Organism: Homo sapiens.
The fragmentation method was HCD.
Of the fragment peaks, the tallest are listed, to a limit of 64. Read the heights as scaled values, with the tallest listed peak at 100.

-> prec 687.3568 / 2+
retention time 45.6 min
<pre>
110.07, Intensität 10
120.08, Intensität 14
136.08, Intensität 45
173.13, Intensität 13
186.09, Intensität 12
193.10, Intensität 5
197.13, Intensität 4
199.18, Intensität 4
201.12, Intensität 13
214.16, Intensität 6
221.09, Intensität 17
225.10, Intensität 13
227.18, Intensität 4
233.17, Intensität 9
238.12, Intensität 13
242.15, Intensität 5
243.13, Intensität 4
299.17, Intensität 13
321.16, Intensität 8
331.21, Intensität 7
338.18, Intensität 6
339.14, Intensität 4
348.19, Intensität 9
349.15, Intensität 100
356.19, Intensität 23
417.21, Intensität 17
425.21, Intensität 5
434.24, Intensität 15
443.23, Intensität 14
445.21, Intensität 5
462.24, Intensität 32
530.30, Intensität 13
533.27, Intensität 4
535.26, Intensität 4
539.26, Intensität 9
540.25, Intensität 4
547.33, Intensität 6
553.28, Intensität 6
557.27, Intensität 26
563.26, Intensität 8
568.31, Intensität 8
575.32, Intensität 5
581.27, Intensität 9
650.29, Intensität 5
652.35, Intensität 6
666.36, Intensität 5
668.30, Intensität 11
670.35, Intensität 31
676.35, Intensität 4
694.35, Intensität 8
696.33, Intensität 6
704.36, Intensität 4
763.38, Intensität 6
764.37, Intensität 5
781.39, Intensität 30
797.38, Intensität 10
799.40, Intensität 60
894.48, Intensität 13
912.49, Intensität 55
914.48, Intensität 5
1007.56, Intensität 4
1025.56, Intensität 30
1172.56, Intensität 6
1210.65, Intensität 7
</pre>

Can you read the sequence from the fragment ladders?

Precursor: m/z 687.3568; charge: 2+; neutral mass: 1372.699 Da.

With water plus a proton (19.018) as the starting point, the y ladder from the C-terminus reads:
y ion 356.19: +337.17 = a gap, not read here
y ion 443.23: +87.04 = S
y ion 557.27: +114.04 = N
y ion 670.35: +113.08 = L/I
y ion 799.40: +129.05 = E
y ion 912.49: +113.09 = L/I
y ion 1025.56: +113.07 = L/I
y ion 1210.65: +185.09 = a gap (could be A + N, or G + Q, in either order)
The last y ion falls 163.06 short of MH+, which corresponds to Y

b-ion series, N-terminus onward, starting at 1.007 (a proton):
b2 221.09: +220.08 = a gap (could be G + Y, in either order)
b3 349.15: +128.06 = Q
b4 462.24: +113.09 = L/I
b5 575.32: +113.08 = L/I
b6 704.36: +129.04 = E

The complement of y 1210.65 lies 57.03 from b 221.09: G

Combined: YGQLLELNS[gap 337.17]. These steps give only the mass of each gap. Any L could be I.

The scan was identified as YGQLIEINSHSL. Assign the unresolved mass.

337.17: HSL, 337.175 by calculation
The peptide's calculated mass is 1372.699 Da.

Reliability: very high
Assignments:
356.19: y3
443.23: y4
557.27: y5
670.35: y6
799.40: y7
912.49: y8
1025.56: y9
1210.65: y11
221.09: b2
349.15: b3
462.24: b4
575.32: b5
704.36: b6
201.12: y2-H2O
425.21: y4-H2O
539.26: y5-H2O
652.35: y6-H2O
781.39: y7-H2O
894.48: y8-H2O
1007.56: y9-H2O
568.31: y10-H2O(2+)
445.21: b4-NH3
193.10: a2
321.16: a3
434.24: a4
547.33: a5
186.09: internal-GQ
199.18: internal-LI-CO
214.16: internal-QL-CO
225.10: internal-SH
227.18: internal-LI
242.15: internal-QL
243.13: internal-IE
299.17: internal-GQL
339.14: internal-NSH
110.07: imm H
136.08: imm Y